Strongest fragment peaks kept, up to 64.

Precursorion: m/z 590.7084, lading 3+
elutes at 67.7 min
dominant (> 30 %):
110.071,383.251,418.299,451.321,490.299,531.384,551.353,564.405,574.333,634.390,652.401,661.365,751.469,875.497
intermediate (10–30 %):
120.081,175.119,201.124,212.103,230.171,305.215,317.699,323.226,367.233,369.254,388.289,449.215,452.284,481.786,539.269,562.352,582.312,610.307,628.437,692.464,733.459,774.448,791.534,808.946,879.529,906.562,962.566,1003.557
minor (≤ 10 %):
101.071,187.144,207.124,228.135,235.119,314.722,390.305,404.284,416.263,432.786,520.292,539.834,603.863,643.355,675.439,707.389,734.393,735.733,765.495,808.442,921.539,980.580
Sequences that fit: {"(tmtpro)-ILPHVDVQLK(tmtpro)": 0.99}
Modifications: a TMTpro tag on the N-terminus and a TMTpro tag on K10 | Elemental formula: C70[13C]14H142N16[15N]4O20 | Calculated monoisotopic mass: 1769.1060 Da | Intensity explained: 39% | Source protein: Isocitrate dehydrogenase [NADP], mitochondrial (Idh2, P54071) | Position in protein: 71-80 | Organism: Mus musculus
Matched peaks:
- b2, 531.384
- b6++, 490.299
- y1, 451.321
- b4++, 383.251
- y2, 564.405
- b1, 418.299
- imm H, 110.071
- tag ion, 305.215
- y5, 906.562
- y3, 692.464
- b3, 628.437
- y4, 791.534
- internal PHVD, 449.215
- y3-NH3, 675.439
- b7++, 539.834
- b8++, 603.863
- imm Q, 101.071
- b4, 765.495
- a1, 390.305
- b5++, 432.786

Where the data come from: Origin (species): Mus musculus. Recorded for this sample: material: heart. Enzymatic digestion was performed using trypsin. Instrument used: Orbitrap Fusion Lumos. Fragmentation used: HCD.